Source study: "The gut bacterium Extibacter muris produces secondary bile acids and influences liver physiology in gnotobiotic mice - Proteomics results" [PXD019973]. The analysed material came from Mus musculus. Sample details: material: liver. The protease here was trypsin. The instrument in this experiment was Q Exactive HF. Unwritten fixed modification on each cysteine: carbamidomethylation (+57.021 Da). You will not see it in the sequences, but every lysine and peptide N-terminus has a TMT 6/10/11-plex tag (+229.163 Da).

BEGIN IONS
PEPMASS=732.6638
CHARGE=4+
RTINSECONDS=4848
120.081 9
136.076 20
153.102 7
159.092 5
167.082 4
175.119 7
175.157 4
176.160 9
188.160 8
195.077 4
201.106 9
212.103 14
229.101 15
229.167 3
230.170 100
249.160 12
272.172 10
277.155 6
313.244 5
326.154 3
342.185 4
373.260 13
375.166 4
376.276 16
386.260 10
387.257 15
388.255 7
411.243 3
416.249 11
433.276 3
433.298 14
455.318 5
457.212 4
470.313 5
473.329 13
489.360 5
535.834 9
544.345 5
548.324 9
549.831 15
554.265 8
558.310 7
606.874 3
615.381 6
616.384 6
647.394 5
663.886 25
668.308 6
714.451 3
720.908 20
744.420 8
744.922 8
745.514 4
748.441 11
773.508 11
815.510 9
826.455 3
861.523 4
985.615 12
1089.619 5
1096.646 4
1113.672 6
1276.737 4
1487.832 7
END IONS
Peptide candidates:
#1 WKPPMIDNPNYQGIWKPR (0.99)
Modifications: only the fixed ones
Formula: C129[13C]12H214N31[15N]3O31S
Matched intensity: 56%
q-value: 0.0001
From protein: Calnexin (Canx, P35564)
Position in protein: 384-401
Protein's organism: Mus musculus
Residues whose order the peaks leave open: P3-M5, I6-D7, P9-N10, G13-I14, W15-K16
Peak labels: 136.08 (imm(Y)); 159.09 (imm(W)); 175.12 (y1); 230.17 (intact tag); 272.17 (y2); 326.15 (internal-PPM); 342.19 (internal-PMI); 375.17 (internal-PNY); 387.26 (b2^2); 388.26 (a1); 416.25 (b1); 457.21 (internal-PMID); 549.83 (b5^2); 554.27 (internal-PPMID); 663.89 (b7^2); 668.31 (internal-PPMIDN); 714.45 (internal-GIWK); 720.91 (b8^2); 744.42 (y10^2); 744.92 (y10^2 iso1); 745.51 (a2); 773.51 (b2); 815.51 (y4); 826.46 (b10^2); 985.62 (y6); 1096.65 (y7-NH3); 1113.67 (y7); 1276.74 (y8); 1487.83 (y10)